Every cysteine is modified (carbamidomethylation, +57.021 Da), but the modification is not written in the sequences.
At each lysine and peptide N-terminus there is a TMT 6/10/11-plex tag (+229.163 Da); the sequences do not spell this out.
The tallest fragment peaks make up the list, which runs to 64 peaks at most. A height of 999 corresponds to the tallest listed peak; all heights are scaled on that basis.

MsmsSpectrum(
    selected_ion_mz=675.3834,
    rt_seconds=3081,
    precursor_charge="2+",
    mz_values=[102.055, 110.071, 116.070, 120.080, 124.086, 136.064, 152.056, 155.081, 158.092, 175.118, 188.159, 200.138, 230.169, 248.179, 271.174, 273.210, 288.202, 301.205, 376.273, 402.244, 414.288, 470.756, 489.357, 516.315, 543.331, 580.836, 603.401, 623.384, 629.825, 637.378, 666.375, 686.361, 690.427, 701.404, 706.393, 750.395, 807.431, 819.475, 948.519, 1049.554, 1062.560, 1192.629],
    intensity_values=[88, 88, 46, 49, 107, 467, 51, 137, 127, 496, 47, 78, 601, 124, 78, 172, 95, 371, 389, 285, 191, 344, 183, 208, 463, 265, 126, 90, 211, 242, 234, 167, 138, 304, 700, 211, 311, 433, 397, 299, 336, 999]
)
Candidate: ALEYIENLR, 99%
Formula: C58[13C]4H101N14[15N]O18; Theoretical neutral mass: 1348.7554 Da; Precursor error: -2.3 ppm; Backbone bonds with an ion: 8 of 8; Protein match: Secretogranin-2 (SCG2, P13521); Residues: 58-66
Peak identities:
175.118 y1
288.202 y2
402.244 y3
807.431 y6
1049.554 y8
301.205 b1
414.288 b2
543.331 b3
706.393 b4
819.475 b5
948.519 b6
1062.560 b7
158.092 y1-17
271.174 y2-17
273.210 a1
666.375 p-18^2+
102.055 immonium E
230.169 tag ion

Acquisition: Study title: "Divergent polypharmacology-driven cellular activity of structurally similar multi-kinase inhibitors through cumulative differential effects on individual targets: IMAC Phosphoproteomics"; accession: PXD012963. The sample under study is from Homo sapiens. Conditions of this sample: strain: NCI-H1155; material: cells; health: lung cancer cell line; dose: 1 µM; time: 3 h; extract: IMAC phosphopeptide enrichment; tmt channels: DMSO vehicle, foretinib, cabozantinib (duplicates each). Protease: trypsin. The spectra were recorded on Q Exactive.